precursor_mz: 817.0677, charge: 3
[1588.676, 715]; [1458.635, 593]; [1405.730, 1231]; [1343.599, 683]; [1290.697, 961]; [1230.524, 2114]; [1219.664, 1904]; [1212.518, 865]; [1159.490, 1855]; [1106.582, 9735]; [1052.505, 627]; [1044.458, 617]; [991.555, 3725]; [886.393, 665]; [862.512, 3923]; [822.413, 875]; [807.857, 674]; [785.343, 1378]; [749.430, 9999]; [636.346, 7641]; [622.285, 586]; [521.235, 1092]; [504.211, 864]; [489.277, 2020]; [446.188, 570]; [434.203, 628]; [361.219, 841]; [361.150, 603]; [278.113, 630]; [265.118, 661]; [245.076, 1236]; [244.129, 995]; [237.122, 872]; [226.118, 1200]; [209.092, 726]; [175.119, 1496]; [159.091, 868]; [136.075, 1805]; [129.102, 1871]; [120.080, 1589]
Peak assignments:
imm. F: 120.080
imm. Y: 136.075
y1: 175.119
b2-H2O: 226.118
internal-YT-CO: 237.122
b2: 244.129
internal-DE: 245.076
internal-YT: 265.118
internal-NY: 278.113
y2: 361.219
y3: 489.277
b4-NH3: 504.211
b4: 521.235
b5: 622.285
y4: 636.346
y5: 749.430
b6: 785.343
y6: 862.512
b7: 886.393
y7: 991.555
b9: 1044.458
y8: 1106.582
b10: 1159.490
b11-H2O: 1212.518
y9: 1219.664
b11: 1230.524
y10: 1290.697
b12: 1343.599
y11: 1405.730
b13: 1458.635
Hits:
  DKNYTYTGTDAIDEIIFQK[+58.0055]R - more likely than not, 70%
Observed mass: 2448.181 Da

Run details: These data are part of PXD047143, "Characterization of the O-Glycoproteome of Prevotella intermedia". Source species: Prevotella intermedia ATCC 25611 = DSM 20706. Recorded for this sample: strain: ATCC 25611. The proteins had been digested by trypsin. Measurements were performed with Orbitrap Fusion Lumos as the instrument.